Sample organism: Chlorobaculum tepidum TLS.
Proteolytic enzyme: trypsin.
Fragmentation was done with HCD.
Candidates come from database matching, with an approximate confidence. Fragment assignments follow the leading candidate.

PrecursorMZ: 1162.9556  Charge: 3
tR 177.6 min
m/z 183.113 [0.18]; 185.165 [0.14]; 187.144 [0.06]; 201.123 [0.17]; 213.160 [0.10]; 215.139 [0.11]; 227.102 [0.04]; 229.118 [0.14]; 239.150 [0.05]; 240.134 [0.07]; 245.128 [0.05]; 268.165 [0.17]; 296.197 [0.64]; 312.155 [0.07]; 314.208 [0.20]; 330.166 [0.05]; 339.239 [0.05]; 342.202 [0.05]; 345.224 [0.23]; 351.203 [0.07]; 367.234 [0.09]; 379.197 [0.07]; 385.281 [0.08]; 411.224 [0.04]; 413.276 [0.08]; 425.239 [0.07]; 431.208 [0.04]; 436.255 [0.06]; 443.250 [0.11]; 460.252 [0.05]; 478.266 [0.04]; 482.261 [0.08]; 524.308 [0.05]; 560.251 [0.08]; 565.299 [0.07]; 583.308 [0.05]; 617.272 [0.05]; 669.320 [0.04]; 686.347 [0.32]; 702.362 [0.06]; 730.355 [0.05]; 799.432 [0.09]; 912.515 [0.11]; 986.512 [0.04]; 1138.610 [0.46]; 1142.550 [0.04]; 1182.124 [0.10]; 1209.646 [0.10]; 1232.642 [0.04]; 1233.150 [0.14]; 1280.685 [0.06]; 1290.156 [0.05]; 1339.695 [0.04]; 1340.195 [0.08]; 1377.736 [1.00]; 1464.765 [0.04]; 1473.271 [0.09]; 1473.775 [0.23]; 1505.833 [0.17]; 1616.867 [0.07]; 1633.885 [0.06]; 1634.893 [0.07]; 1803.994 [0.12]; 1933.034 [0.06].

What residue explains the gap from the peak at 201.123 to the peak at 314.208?
Gap: 113.085 | Match: leucine or isoleucine (L/I) | Residue mass: 113.084

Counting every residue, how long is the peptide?
32 residues long.

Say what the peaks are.
y3 +VAR (345.224), y4 +D (460.252), y6 +PE (686.347), y7 +L (799.432), y8 +L (912.515), y10 +PE (1138.610), y11 +A (1209.646), y12 +A (1280.685), y13 +P (1377.736), y14 +K (1505.833), y15 +Q (1633.885), y17 +GL (1803.994), y18 +E (1933.034), y21(2+) +PFW (1182.124), y22(2+) +T (1232.642), y23(2+) +D (1290.156), y24(2+) +V (1339.695), y27(2+) +PGI (1473.271), b2 +VT (201.123), b3 +L (314.208), b4 +V (413.276), y6-NH3 (669.320), y15-NH3 (1616.867), y27-NH3(2+) (1464.765), b2-H2O (183.113), b3-H2O (296.197), b5-H2O (524.308), a4 (385.281), int. LV-CO (185.165), int. TL-CO (187.144), int. LV (213.160), int. TL (215.139), int. EP (227.102), int. VE (229.118), int. PAA (240.134), int. PF (245.128), int. PGI (268.165), int. LVE (342.202), int. PGIV (367.234), int. APEL (411.224), int. PFW (431.208), int. TLVE (443.250), int. PGIVD (482.261), int. PFWE (560.251), int. PGIVDT (583.308), int. PFWEG (617.272), int. PFWEGL (730.355), y24(2+) isotope (1340.195), y27(2+) isotope (1473.775), y15 isotope (1634.893)

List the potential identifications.
VTLVEPGIVDTPFWEGLQKPAAPELLPEDVAR
Est. probability: 99%